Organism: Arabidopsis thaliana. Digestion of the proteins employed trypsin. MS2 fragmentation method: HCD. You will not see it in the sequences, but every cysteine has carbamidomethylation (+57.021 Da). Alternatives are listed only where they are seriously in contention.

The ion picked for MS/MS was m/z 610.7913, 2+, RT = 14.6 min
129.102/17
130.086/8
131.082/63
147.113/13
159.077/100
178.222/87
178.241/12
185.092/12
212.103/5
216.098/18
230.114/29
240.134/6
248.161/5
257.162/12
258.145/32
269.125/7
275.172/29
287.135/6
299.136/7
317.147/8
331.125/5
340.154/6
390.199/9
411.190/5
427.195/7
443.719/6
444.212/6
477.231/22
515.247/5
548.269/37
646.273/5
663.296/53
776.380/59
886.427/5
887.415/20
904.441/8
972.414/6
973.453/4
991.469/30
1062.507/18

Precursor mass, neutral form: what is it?
Neutral mass: 1219.568 Da; formula: (m/z − 1.00728) × 2.

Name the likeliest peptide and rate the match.
SAASQLDASDQK
Confidence in the match: 0.99

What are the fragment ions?
147.113  y1
275.172  y2
390.199  y3
477.231  y4
548.269  y5
663.296  y6
776.380  y7
904.441  y8
991.469  y9
1062.507  y10
159.077  b2
230.114  b3
317.147  b4
129.102  y1-H2O
130.086  y1-NH3
257.162  y2-H2O
258.145  y2-NH3
646.273  y6-NH3
886.427  y8-H2O
887.415  y8-NH3
443.719  y8-H2O++
444.212  y8-NH3++
973.453  y9-H2O
212.103  b3-H2O
299.136  b4-H2O
427.195  b5-H2O
131.082  a2
216.098  internal SQ
269.125  internal ASQ-H2O
287.135  internal ASQ
331.125  internal SDQ

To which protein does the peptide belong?
Serine/threonine-protein kinase TOUSLED (TOUSLED, Q39238), residues 171 to 182; number of other genes with the same peptide: 1.